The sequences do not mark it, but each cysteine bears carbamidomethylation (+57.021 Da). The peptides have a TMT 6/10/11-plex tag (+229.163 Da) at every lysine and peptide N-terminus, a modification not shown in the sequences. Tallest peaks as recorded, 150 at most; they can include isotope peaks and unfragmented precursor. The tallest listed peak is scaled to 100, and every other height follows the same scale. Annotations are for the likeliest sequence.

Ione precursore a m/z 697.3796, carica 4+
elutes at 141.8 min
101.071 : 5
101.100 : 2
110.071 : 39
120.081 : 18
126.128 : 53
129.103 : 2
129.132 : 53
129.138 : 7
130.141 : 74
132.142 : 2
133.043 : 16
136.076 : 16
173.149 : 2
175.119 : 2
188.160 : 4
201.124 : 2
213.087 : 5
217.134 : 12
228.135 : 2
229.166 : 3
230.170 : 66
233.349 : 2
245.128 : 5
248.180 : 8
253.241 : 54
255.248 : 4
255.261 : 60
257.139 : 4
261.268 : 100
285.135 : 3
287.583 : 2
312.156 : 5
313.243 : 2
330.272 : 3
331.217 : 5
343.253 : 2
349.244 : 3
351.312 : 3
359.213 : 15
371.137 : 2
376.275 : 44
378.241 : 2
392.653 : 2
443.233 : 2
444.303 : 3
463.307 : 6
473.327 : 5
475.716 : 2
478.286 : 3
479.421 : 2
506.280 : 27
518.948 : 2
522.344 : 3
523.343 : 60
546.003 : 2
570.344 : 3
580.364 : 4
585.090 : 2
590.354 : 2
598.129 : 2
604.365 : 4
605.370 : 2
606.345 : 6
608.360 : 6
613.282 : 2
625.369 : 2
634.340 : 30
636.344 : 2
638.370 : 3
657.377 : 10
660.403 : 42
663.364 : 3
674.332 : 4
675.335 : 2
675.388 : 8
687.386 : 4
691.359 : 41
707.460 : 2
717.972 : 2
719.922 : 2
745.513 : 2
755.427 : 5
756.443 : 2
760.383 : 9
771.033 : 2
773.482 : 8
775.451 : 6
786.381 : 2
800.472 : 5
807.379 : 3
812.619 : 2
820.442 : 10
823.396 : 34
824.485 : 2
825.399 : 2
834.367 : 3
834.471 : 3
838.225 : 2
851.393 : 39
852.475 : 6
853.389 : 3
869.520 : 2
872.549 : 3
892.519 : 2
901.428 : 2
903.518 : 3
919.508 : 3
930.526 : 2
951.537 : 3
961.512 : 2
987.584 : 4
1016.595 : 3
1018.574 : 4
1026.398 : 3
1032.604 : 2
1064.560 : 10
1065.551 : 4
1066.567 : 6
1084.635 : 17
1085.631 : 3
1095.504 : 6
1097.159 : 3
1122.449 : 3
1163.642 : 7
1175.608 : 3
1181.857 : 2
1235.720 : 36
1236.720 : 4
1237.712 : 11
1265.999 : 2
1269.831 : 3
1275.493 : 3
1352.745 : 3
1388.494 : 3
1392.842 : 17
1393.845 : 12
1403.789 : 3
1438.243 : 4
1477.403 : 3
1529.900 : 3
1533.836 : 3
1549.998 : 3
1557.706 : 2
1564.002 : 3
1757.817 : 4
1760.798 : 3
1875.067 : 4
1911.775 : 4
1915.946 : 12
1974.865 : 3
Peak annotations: y1 (376.275), y2 (523.343), y3 (660.403), y4 (773.482), y5 (872.549), y6 (987.584), y7 (1084.635), b1 (359.213), b2 (506.280), b3 (634.340), b4 (691.359), b5 (851.393), b7 (1095.504), b4-NH3 (674.332), b5-NH3 (834.367), a1 (331.217), a2 (478.286), a3 (606.345), a4 (663.364), a5 (823.396), internal-PDV (312.156), internal-KPD (570.344), internal-YSK (608.360), internal-SKPD (657.377), internal-FYSK (755.427), internal-PFYSK (852.475), immonium Q (101.071), immonium H (110.071), immonium F (120.081), immonium C(cam) (133.043), immonium Y (136.076), cleaved tag (230.170), reporter (126.128), reporter (129.132), reporter (129.138), reporter (130.141), b4-NH3 isotope (675.335), y7 isotope (1085.631)
ID: EFQGCPFYSKPDVIHFK
Confidence: high
PTMs: only the fixed ones
Cleavages seen: 13 of 16
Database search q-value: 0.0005
From protein: Uncharacterized protein (MGAL_10B026522, A0A8B6EF87)
Precursor neutral mass: 2785.489 Da
Residues whose order the peaks leave open: P6-F7, Y8-K10

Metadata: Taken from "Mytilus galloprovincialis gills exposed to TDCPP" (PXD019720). organism=Mytilus galloprovincialis. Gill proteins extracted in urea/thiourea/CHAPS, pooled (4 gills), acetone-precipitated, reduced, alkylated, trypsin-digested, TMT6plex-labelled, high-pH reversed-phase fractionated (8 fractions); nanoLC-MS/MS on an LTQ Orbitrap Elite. The sample: run type: fraction series; material: gills; mixed conditions: control, solvent control (acetone) and TDCPP 10 µg/L at 7 and 28 days; extract: high pH reversed-phase peptide fraction; fraction: fraction 7. Digestion enzyme: trypsin. Measured on LTQ Orbitrap Elite.